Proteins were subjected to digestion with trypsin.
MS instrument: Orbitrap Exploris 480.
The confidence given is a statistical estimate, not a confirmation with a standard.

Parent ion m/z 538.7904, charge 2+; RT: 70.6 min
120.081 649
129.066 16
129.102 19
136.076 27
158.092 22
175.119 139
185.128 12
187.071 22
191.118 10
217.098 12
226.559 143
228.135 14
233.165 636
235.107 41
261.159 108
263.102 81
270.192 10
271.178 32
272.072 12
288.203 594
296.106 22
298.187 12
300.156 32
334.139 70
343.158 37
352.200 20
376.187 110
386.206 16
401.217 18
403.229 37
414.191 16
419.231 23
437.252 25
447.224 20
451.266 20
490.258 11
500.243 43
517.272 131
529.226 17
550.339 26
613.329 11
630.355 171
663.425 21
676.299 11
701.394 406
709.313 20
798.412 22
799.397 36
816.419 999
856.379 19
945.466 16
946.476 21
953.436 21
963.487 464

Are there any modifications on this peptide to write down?
No, none.

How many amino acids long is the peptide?
Its length is 9 residues.

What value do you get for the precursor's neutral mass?
Neutral mass: 1075.566 Da; formula: (m/z − 1.00728) × 2.

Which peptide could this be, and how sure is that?
1. IFDALNDIR (confident)

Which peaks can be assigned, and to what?
175.119 y1; 288.203 y2; 403.229 y3; 517.272 y4; 630.355 y5; 701.394 y6; 816.419 y7; 963.487 y8; 261.159 b2; 376.187 b3; 447.224 b4; 158.092 y1-NH3; 270.192 y2-H2O; 271.178 y2-NH3; 386.206 y3-NH3; 500.243 y4-NH3; 613.329 y5-NH3; 798.412 y7-H2O; 799.397 y7-NH3; 233.165 a2; 419.231 a4; 185.128 int(AL); 187.071 int(DA); 228.135 int(LN); 235.107 int(FD-CO); 263.102 int(FD); 300.156 int(DAL); 334.139 int(FDA); 343.158 int(LND); 120.081 imm F

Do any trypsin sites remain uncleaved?
Zero.

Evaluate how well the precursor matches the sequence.
Referenced to the computed m/z of 538.7904, the error is 0.0 ppm.

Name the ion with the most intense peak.
Ion: y7. m/z: 816.419. Corresponds to the last 7 residues (DALNDIR), charge 1+.